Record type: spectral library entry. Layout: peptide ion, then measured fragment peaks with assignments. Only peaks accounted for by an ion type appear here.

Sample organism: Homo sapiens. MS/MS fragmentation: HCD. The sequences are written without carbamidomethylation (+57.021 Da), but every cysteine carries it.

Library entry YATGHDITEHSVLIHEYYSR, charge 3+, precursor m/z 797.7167
175.12 7 y1
195.09 7 internal GH
207.11 33 a2
235.11 9 b2
425.21 7 y3
427.69 32 y6++
484.23 7 y7++
563.25 17 b10++
588.28 24 y4
597.76 29 b11-H2O++
598.26 30 b11-H2O++ 13C
606.77 39 b11++
633.82 7 y10++
647.29 42 b12-H2O++
656.30 6 b12++
702.35 17 y11++
712.85 35 b13++
717.31 35 y5
719.68 23 y18+++
758.34 6 b7
791.70 7 precursor-H2O+++
792.05 25 precursor-NH3+++
817.40 7 y13++
854.38 100 y6
967.47 56 y7
970.44 9 b9-H2O
988.43 10 b9
999.98 9 y16++
1079.02 24 y18++
1080.54 58 y8
1179.61 10 y9
1266.66 29 y10
Confidence: confident

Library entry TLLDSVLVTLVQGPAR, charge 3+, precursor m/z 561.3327
175.12 20 y1
185.16 4 internal VL-CO
187.14 99 a2
213.16 4 internal VL
215.14 54 b2
343.21 16 y3
383.20 3 y4-NH3
400.23 96 y4
415.22 6 internal LDSV
511.26 22 y5-NH3
528.29 100 y5
530.28 4 b5
611.34 19 b6-H2O
627.36 72 y6
629.35 24 b6
724.42 8 b7-H2O
740.44 26 y7
742.43 15 b7
841.49 59 precursor++
924.54 7 b9-H2O
940.56 20 y9
Confidence: confident